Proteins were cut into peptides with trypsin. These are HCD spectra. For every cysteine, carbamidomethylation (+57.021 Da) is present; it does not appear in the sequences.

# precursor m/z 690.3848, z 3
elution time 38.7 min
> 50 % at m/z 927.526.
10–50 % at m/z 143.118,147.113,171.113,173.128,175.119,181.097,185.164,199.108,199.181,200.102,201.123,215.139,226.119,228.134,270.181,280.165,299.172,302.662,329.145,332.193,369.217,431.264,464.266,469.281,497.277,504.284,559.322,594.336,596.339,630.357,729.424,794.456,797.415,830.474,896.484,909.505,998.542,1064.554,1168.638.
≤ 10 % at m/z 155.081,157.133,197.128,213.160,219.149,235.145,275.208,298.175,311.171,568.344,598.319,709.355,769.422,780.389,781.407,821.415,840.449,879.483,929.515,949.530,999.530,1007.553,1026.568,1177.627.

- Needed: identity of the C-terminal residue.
  Lysine, K.

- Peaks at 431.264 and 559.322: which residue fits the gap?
  Difference 128.058, in line with glutamine (Q) (residue mass 128.059).

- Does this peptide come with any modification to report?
  The answer is no.

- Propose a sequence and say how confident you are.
  VAQGIVDNVFVPTVAQVGQK (99%)

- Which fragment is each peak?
  a2 143.118, y1 147.113, b2 171.113, TV-CO internal 173.128, PT-H2O internal 181.097, VP internal 197.128, PT internal 199.108, AQ internal 200.102, TV internal 201.123, QV internal 228.134, y5++ 280.165, VPT internal 298.175, b3 299.172, VDN internal 329.145, y3 332.193, y4 431.264, y9++ 464.266, b5 469.281, y5 559.322, b6 568.344, PTVAQV internal 596.339, y6 630.357, y7 729.424, a8 769.422, b8-NH3 780.389, b8 797.415, y8 830.474, b9 896.484, y9 927.526
Likely interfering peptide: IVGLGFSLPPPQR (2+), giving y1 175.119, b2 213.160, b3 270.181, y5 594.336, y7 794.456, y9 998.542